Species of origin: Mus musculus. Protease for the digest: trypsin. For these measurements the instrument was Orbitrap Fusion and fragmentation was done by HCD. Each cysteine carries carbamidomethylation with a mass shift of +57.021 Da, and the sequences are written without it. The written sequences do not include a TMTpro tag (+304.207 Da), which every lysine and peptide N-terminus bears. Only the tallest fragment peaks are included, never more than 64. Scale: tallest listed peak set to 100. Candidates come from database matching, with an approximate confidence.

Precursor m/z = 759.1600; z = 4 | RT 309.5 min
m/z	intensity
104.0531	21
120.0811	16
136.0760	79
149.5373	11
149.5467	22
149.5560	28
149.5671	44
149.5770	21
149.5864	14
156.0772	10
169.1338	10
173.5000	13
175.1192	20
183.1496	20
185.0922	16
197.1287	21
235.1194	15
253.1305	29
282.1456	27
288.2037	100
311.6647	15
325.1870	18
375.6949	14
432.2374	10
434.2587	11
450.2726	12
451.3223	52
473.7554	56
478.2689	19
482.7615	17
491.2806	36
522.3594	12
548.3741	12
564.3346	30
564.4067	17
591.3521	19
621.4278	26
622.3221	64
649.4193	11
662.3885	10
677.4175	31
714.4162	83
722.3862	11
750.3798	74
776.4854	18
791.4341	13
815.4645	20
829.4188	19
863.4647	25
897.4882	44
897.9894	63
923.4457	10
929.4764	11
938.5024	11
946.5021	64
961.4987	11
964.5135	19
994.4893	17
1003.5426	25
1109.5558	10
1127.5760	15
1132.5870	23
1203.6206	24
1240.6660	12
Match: EGMQLTYLPPSPVLAESTTPITDIR
Assignment confidence: 99%
PTMs: only the fixed ones; Calculated mass: 3032.6065 Da; Precursor mass error: +1.5 ppm; Bonds covered: 15 of 24; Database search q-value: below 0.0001; From protein: Nardilysin (Nrdc, Q8BHG1); Organism: Mus musculus; Precursor neutral mass: 3032.611 Da; Residues the ladder does not order: P9-L14, S17-T18, P20-D23
Identified fragments:
| m/z | ion |
|---|---|
| 104.0531 | imm(M) |
| 136.0760 | imm(Y) |
| 169.1338 | int. PV-CO |
| 175.1192 | y1 |
| 185.0922 | int. PS |
| 197.1287 | int. PV |
| 282.1456 | int. PPS |
| 288.2037 | y2 |
| 434.2587 | b1 |
| 478.2689 | int. PPSPV |
| 491.2806 | b2 |
| 591.3521 | int. PPSPVL |
| 622.3221 | b3 |
| 714.4162 | y6 |
| 722.3862 | a4 |
| 750.3798 | b4 |
| 791.4341 | y15-H2O^2 |
| 815.4645 | y7 |
| 863.4647 | b5 |
| 897.4882 | y17^2 |
| 897.9894 | y17^2 13C |
| 946.5021 | b6-H2O |
| 964.5135 | b6 |
| 1003.5426 | y9 |
| 1109.5558 | b7-H2O |
| 1127.5760 | b7 |
| 1132.5870 | y10 |
| 1203.6206 | y11 |
| 1240.6660 | b8 |